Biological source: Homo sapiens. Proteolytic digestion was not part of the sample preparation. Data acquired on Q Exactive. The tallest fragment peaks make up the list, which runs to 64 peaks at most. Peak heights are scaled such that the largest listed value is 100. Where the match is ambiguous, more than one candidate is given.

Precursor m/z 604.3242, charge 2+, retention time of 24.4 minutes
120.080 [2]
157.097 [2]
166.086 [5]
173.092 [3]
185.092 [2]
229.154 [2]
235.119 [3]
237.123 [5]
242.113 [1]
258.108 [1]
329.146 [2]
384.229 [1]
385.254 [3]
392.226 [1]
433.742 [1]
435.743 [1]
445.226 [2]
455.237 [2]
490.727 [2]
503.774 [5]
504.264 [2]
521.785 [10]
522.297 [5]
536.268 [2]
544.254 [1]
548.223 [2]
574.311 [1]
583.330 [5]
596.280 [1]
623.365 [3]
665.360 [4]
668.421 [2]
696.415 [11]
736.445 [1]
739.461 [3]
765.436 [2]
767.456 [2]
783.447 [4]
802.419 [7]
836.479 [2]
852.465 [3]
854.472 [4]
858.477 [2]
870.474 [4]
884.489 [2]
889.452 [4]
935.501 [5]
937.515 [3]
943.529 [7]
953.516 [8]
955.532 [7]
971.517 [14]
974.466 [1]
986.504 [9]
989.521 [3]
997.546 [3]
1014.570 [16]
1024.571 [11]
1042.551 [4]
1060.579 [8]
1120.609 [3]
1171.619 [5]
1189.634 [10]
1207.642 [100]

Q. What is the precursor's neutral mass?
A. 1206.634 Da, from (m/z − 1.00728) × 2.

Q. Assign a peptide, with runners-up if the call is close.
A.
- SPNRKISSTAF - 0.99

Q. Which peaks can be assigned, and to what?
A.
* 120.080 = immonium F
* 157.097 = a2
* 166.086 = y1
* 185.092 = b2
* 237.123 = y2
* 392.226 = b7 2+
* 435.743 = b8 2+
* 455.237 = b4
* 503.774 = y9-NH3 2+
* 521.785 = b10 2+
* 583.330 = b5
* 668.421 = a6
* 696.415 = b6
* 765.436 = b7-H2O
* 783.447 = b7
* 852.465 = b8-H2O
* 870.474 = b8
* 943.529 = a9
* 953.516 = b9-H2O
* 971.517 = b9
* 1120.609 = y10
* 1207.642 = precursor

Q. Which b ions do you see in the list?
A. b2, b4, b5, b6, b7, b8, b9 and b10.

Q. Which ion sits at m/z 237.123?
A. mz=237.123; ion=y2; description=the last 2 residues (AF), charge 1+

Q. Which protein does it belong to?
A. Rab11 family-interacting protein 4 (RAB11FIP4, Q86YS3), residues 298 to 308.